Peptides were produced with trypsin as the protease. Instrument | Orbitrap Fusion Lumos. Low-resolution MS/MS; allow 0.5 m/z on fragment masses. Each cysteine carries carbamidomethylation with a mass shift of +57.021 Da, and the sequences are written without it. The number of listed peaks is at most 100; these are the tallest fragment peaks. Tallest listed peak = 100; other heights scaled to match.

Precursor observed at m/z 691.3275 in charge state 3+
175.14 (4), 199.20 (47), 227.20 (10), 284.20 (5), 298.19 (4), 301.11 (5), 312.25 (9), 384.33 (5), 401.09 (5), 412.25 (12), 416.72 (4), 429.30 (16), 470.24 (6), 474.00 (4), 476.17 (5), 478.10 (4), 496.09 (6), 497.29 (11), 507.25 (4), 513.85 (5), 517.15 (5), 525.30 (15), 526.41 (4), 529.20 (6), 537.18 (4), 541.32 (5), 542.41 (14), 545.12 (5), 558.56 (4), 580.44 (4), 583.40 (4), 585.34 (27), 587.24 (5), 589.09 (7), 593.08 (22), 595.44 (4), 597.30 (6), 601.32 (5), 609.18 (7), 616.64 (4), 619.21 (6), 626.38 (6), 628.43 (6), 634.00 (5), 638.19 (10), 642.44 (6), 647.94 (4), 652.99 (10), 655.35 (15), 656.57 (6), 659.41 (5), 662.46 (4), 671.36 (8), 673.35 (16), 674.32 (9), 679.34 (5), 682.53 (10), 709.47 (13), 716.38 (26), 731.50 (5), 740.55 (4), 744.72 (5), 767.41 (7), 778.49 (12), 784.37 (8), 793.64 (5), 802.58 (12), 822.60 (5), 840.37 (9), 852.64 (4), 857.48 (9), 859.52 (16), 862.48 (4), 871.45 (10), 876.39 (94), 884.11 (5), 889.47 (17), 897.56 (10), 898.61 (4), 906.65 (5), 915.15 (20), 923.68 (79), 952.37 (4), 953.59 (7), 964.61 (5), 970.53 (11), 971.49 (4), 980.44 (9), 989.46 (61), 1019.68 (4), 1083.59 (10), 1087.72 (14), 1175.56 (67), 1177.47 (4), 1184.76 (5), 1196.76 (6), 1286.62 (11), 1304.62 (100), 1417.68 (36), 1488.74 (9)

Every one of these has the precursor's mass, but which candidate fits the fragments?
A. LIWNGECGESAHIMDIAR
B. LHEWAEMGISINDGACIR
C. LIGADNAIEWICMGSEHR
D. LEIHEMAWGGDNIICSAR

LIGADNAIEWICMGSEHR, option C.

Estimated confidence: high, 99%
What each peak is:
ion	m/z
y(1)	175.14
y(2)	312.25
y(5)	585.34
y(6)	716.38
y(7)	876.39
y(8)	989.46
y(9)	1175.56
y(10)	1304.62
y(10)^2	652.99
y(11)	1417.68
y(11)^2	709.47
y(12)	1488.74
y(12)^3	497.29
y(14)^2	859.52
y(16)^2	923.68
y(17)^2	980.44
b(2)	227.20
b(3)	284.20
b(5)	470.24
b(7)	655.35
b(9)	897.56
b(10)	1083.59
b(10)^2	542.41
b(11)	1196.76
y(10)-H2O	1286.62
a(2)	199.20
b(9)+i	898.61